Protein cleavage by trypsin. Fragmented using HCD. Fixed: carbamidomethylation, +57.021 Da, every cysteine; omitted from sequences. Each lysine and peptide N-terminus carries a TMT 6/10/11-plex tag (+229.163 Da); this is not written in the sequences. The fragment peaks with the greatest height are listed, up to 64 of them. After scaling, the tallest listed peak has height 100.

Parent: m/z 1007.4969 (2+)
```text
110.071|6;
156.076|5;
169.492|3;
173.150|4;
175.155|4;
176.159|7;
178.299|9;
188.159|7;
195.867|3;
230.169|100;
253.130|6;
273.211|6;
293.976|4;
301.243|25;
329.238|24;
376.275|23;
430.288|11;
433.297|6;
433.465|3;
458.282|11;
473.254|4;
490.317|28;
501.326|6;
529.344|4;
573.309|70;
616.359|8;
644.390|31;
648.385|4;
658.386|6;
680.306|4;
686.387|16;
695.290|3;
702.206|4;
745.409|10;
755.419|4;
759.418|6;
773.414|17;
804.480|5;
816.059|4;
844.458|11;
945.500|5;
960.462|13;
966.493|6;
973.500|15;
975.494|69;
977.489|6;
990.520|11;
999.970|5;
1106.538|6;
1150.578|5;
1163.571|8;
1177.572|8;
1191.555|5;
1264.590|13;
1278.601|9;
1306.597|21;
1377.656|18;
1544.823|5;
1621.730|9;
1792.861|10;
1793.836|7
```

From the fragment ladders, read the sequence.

A precursor at m/z 1007.4969 with charge 2+ means a neutral mass of 2012.979 Da.

The y series is read from the C-terminus and starts from water plus a proton (19.018):
y1 376.275: +357.257 = K(+229.16)
y2 433.297: +57.022 = G
y3 490.317: +57.020 = G
Final y -> MH+: 1523.67 = a gap that this step does not resolve

b-ion ladder, read starting at the N-terminus, from a single proton (1.007):
b1 329.238: +328.231 = V with the terminal +229.16
b2 458.282: +129.044 = E
b3 573.309: +115.027 = D
b4 686.387: +113.078 = L/I
b5 773.414: +87.027 = S
b6 844.458: +71.044 = A
b7 973.500: +129.042 = E
b 1191.555: +218.055 = a gap consistent with A + M(+15.99), or M + S
b 1306.597: +115.042 = D

Joining the ladders at b 1306.597 and y 490.317: 218.08 = a gap consistent with A + M(+15.99), or M + S

Reading, N- to C-terminus: VEDLSAE<218.055>D<218.08>GGK (unresolved stretches are given as masses). L is written for L/I.

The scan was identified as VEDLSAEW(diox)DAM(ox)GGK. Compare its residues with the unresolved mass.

W(diox) accounts for the 218.055 gap (calc. 218.069).
AM(ox) accounts for the 218.08 gap (calc. 218.073).
Total: 2012.977 Da calculated, 2012.979 Da from the precursor.

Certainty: probable, 90%
Fragment annotation: {"tag ion": 230.17, "a1": 301.24, "b1": 329.24, "y1": 376.28, "a2": 430.29, "y2": 433.30, "b2": 458.28, "y3": 490.32, "b3": 573.31, "y5-CH4SO": 644.39, "b4": 686.39, "b5-H2O": 755.42, "y6-CH4SO": 759.42, "b5": 773.41, "b6": 844.46, "a7": 945.50, "b7": 973.50, "prec-CH4SO^2": 975.49, "y7-CH4SO": 977.49, "a8": 1163.57, "y9-CH4SO": 1177.57, "b8": 1191.56, "y10-CH4SO": 1264.59, "a9": 1278.60, "b9": 1306.60, "b10": 1377.66}